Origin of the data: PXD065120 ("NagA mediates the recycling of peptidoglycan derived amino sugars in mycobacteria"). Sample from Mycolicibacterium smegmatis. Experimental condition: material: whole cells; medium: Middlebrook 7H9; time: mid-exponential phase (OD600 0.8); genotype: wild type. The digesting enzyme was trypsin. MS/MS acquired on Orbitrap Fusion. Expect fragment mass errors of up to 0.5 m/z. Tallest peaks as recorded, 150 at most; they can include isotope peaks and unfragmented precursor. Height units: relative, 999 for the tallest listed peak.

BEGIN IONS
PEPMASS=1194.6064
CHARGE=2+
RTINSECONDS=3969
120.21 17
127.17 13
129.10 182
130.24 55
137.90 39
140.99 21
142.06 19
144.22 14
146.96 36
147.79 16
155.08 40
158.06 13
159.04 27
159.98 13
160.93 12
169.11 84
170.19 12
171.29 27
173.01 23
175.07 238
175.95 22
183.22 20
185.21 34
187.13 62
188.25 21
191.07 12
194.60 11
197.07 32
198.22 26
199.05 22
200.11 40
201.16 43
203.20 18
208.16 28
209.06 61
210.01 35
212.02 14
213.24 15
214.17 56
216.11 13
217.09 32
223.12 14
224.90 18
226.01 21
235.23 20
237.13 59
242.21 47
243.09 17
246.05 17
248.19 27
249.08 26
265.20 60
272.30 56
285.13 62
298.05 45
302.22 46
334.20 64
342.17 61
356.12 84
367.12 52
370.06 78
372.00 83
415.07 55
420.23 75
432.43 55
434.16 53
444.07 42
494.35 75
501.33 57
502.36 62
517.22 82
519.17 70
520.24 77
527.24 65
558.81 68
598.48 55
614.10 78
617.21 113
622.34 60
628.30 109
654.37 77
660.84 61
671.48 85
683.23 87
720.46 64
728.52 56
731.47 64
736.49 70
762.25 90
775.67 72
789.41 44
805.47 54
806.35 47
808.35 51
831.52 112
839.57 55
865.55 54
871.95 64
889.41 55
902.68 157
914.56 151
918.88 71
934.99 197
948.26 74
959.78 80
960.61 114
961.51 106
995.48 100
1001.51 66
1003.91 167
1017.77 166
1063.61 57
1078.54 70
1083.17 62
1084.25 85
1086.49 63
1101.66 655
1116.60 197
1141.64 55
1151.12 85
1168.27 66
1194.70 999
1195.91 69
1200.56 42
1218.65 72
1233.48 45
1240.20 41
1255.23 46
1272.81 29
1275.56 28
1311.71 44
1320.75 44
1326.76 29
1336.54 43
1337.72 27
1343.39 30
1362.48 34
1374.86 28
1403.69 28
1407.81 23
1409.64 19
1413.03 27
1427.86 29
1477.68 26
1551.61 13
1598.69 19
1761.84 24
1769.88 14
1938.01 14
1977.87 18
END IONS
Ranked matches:
- SVPVHVNSHEADWVSQVTGIAR, probability 90%
Modified residues: none | Formula: C104H162N32O33 | Theoretical neutral mass: 2387.1982 Da | Mass error: +0.0 ppm | Bonds covered: 10 of 21 | Measured neutral mass: 2387.198 Da | Order taken from the database: P3-H5, N7-E10, A11-D12, W13-V14, S15-V17, T18-I20
Fragment assignments: y(1)-17 = 158.06; b(2)-18 = 169.11; y(1) = 175.07; b(2) = 187.13; y(2) = 246.05; y(3)-17 = 342.17; b(5)-18 = 502.36; y(5) = 517.22; b(5) = 520.24; y(8) = 831.52; y(17)^2 = 934.99; b(10) = 1086.49; y(20)^2 = 1101.66; y(10) = 1116.60; y(21)^2 = 1151.12; y(16) = 1769.88